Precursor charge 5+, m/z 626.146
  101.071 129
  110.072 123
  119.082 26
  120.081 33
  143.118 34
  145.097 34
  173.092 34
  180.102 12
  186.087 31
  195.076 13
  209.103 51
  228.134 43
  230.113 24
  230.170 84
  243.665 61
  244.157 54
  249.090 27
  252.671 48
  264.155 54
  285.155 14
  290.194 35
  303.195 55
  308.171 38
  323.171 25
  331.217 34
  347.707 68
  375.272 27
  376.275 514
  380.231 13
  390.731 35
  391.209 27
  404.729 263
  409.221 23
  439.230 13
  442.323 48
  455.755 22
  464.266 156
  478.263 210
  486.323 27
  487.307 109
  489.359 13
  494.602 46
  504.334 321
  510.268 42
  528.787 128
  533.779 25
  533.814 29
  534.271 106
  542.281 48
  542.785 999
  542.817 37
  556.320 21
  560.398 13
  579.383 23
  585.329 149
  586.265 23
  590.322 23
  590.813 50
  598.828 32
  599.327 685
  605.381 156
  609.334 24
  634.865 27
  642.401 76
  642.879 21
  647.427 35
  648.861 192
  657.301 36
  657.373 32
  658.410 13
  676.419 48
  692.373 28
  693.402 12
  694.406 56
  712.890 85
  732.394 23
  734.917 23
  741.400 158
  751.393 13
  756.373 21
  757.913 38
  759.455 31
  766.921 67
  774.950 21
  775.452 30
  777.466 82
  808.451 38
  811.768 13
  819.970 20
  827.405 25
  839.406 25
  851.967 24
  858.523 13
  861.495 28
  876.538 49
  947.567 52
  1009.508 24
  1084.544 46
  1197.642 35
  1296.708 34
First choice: (tmt)-VLHDNFEIVQGLM(ox)TTVHAVTATQK(tmt)
ID confidence: almost certain
Competing matches: none close
Modified residues: a TMT 6/10/11-plex tag on the N-terminus, oxidation on M13 and a TMT 6/10/11-plex tag on K24
Formula: C133[13C]8H230N34[15N]2O41S
Share of listed intensity explained: 79%
Bonds covered: 21 of 23
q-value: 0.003
Protein: Glyceraldehyde-3-phosphate dehydrogenase (D7RF64)
Observed mass: 3125.694 Da
Order not shown by the fragments: V1-L2, T15-V16
Peak labels:
- Imm-Q, 101.07
- Imm-H, 110.07
- Imm-F, 120.08
- int TA-CO, 145.10
- int TA, 173.09
- int QG, 186.09
- int HA, 209.10
- int VQ, 228.13
- int TQ, 230.11
- whole tag, 230.17
- y2-NH3++, 244.16
- int M(ox)T, 249.09
- y2++, 252.67
- int VQG, 285.16
- b3++, 290.19
- y3++, 303.20
- int VHA, 308.17
- b4++, 347.71
- y1, 376.28
- y5-H2O++, 380.23
- b5++, 404.73
- int TVHA, 409.22
- int TTVH, 439.23
- b2, 442.32
- b6++, 478.26
- y2-H2O, 486.32
- y2-NH3, 487.31
- y2, 504.33
- b7-H2O++, 533.78
- y8-H2O++, 533.81
- b7-NH3++, 534.27
- b7++, 542.79
- y8++, 542.82
- b3, 579.38
- b8-H2O++, 590.32
- b8-NH3++, 590.81
- b8++, 599.33
- y3, 605.38
- y10++, 642.88
- b9++, 648.86
- y4-H2O, 658.41
- y4, 676.42
- y11++, 693.40
- b4, 694.41
- b10++, 712.89
- b11-H2O++, 732.39
- y12-CH4SO++, 734.92
- b11++, 741.40
- y12-H2O++, 757.91
- y5-H2O, 759.46
- y12++, 766.92
- y5, 777.47
- b5, 808.45
- y20+++, 811.77
- y14-CH4SO++, 819.97
- y14++, 851.97
- y6-H2O, 858.52
- y6, 876.54
- y7, 947.57
- b8, 1197.64
- b9, 1296.71

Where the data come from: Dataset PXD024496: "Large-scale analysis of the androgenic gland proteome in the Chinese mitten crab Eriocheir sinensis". Material from Eriocheir sinensis was analysed. Conditions of this sample: material: androgenic gland. The digesting enzyme was trypsin. Spectra from Q Exactive HF, fragmentation method HCD.